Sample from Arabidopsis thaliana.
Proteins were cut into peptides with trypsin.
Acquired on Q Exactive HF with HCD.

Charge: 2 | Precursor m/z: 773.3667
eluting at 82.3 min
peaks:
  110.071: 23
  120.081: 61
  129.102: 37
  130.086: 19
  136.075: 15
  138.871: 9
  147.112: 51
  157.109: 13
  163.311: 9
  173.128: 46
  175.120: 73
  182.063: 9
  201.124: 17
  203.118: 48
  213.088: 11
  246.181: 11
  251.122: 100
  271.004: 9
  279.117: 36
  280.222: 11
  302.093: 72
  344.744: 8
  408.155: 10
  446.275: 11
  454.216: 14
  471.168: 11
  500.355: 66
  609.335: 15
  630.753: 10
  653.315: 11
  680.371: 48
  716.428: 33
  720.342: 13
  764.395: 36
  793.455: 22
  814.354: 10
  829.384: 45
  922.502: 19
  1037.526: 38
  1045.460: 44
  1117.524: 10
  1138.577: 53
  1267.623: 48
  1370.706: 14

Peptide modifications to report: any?
No.

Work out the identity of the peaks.
175.120 [y1], 446.275 [y4], 609.335 [y5], 680.371 [y6], 793.455 [y7], 922.502 [y8], 1037.526 [y9], 1138.577 [y10], 1267.623 [y11], 279.117 [b2], 408.155 [b3], 157.109 [y1-H2O], 251.122 [a2], 120.081 [imm F], 136.075 [imm Y]

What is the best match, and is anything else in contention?
FMETDELAYVATR (prob. 0.99)

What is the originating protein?
Ubiquinone biosynthesis protein COQ4 homolog, mitochondrial (At2g03690, Q9ZPR0), residues 110 to 122; the same sequence is also encoded elsewhere (other genes: 2).